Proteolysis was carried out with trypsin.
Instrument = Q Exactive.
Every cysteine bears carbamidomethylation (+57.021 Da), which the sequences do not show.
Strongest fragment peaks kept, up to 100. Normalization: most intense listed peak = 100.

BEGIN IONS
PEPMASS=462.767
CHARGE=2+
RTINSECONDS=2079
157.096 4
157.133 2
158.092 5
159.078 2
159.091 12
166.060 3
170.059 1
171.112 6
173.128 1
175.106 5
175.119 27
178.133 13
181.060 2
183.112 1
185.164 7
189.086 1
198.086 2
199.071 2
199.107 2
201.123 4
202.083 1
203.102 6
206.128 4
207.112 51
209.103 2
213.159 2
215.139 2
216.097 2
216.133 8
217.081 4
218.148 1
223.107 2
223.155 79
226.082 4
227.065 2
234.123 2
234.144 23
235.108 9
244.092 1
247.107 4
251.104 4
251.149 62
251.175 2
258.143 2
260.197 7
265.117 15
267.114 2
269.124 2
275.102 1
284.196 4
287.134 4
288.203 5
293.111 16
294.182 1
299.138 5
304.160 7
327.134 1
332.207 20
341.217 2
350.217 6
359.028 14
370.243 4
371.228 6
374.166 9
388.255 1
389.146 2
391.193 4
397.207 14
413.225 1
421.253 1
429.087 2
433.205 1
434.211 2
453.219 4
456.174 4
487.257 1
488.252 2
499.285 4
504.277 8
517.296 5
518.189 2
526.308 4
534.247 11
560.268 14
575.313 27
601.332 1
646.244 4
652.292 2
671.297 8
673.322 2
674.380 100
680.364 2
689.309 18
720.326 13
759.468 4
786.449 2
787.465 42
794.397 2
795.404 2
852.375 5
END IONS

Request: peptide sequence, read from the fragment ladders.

With a charge of 2+, the precursor at m/z 462.767 amounts to 923.519 Da as a neutral molecule.

Reading from the C-terminal end, the y series starts at water plus a proton (19.018):
y1 175.119: +156.101 = R
y2 304.160: +129.041 = E
y3 391.193: +87.033 = S
y4 504.277: +113.084 = L/I
y5 575.313: +71.036 = A
y6 674.380: +99.067 = V
y7 787.465: +113.085 = L/I
From the last y ion up to MH+: 137.06 = H

Here is the b series, read from the N-terminus and starting from a proton (1.007):
b2 251.149: +250.142 = a gap consistent with H + L/I
b3 350.217: +99.068 = V
b4 421.253: +71.036 = A

The spectrum matches HLVAISER, whose calculated mass is 923.519 Da. Note that the steps do not separate L from I.

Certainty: 99%
Matched peaks:
y_6: 674.380
a_2: 223.155
b_2: 251.149
y_7: 787.465
y_1: 175.119
y_5: 575.313
b_3-H2O: 332.207
y_3-NH3: 374.166
y_4: 504.277
y_2: 304.160
int LV-CO: 185.164
b_3: 350.217
int VA: 171.112
int VAIS: 371.228
y_1-NH3: 158.092
y_2-NH3: 287.134
int IS: 201.123
int SE: 217.081
y_3: 391.193
int LVA: 284.196
int SE-H2O: 199.071
int LV: 213.159
int IS-H2O: 183.112
int SE-CO: 189.086
int IS-CO: 173.128
b_4: 421.253